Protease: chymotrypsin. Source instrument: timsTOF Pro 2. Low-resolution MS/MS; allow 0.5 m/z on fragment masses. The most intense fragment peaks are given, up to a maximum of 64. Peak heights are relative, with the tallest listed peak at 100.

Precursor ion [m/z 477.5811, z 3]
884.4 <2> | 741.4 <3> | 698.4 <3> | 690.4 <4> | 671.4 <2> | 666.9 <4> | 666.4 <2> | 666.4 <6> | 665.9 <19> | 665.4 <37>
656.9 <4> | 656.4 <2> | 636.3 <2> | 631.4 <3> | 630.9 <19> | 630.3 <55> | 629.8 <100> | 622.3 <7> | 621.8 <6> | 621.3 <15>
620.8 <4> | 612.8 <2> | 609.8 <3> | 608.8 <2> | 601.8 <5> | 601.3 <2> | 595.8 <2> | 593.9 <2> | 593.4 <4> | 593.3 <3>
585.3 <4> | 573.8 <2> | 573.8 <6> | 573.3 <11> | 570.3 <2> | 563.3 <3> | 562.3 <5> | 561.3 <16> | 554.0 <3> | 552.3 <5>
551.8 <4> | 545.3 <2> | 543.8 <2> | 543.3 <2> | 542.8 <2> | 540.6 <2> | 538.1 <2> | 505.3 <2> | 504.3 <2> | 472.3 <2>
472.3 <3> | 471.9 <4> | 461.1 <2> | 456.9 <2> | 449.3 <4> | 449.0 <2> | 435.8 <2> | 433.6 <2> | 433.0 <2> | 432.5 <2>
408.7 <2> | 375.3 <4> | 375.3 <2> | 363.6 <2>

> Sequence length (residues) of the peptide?
13 residues in total.

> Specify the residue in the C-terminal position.
L/I = leucine or isoleucine.

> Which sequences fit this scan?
{"TAGVRQQEGESRL": "99%"}

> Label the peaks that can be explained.
* 375.3 = y3
* 561.3 = y5
* 690.4 = y6
* 629.8 = y11^2
* 665.4 = y12^2
* 741.4 = b7
* 562.3 = y5 13C

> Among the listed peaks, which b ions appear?
b7.